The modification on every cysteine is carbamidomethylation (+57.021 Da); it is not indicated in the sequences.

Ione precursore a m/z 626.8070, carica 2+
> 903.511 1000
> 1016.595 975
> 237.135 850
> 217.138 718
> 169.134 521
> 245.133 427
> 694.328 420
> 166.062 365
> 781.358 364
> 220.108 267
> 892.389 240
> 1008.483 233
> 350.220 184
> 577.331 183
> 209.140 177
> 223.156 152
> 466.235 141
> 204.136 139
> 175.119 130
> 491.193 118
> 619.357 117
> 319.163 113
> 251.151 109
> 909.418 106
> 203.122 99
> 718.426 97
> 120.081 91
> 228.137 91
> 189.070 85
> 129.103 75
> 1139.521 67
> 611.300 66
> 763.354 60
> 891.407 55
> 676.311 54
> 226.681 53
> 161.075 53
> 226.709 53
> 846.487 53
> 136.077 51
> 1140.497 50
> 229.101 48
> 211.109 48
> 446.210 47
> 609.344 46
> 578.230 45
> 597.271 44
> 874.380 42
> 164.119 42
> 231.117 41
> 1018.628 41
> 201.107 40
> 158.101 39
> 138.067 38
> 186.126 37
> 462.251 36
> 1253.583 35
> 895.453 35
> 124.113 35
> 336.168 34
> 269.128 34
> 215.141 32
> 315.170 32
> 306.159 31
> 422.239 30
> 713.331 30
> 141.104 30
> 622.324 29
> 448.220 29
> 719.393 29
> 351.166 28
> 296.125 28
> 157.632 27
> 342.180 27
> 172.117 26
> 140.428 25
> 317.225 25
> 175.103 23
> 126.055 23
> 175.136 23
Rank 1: IMVQSPMFDGK, 0.99
Chemical formula: C55H89N13O16S2
Monoisotopic mass: 1251.5992 Da
Intensity explained: 33%
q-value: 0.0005
From protein: Poly [ADP-ribose] polymerase 1 (PARP1, P09874)
Protein's organism: Homo sapiens
Termini: one end was not made by the enzyme
Fragment ions:
* 204.136 = y2+
* 319.163 = y3+
* 466.235 = y4+
* 597.271 = y5+
* 694.328 = y6+
* 781.358 = y7+
* 909.418 = y8+
* 1008.483 = y9+
* 1139.521 = y10+
* 245.133 = b2+
* 129.103 = y1-H2O+
* 186.126 = y2-H2O+
* 448.220 = y4-H2O+
* 676.311 = y6-H2O+
* 763.354 = y7-H2O+
* 891.407 = y8-H2O+
* 892.389 = y8-NH3+
* 446.210 = y8-H2O++
* 217.138 = a2+
* 315.170 = internal-VQS
* 120.081 = imm F

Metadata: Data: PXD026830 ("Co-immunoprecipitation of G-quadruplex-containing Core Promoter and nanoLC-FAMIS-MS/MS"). The origin of the sample is Homo sapiens. Sample conditions: strain: HEK293T; material: nuclear extract; extract: pull-down with biotinylated G4-containing core promoter DNA; treatment: vehicle (DMSO). The protease here was trypsin. Run on Orbitrap Exploris 480, fragmented with HCD.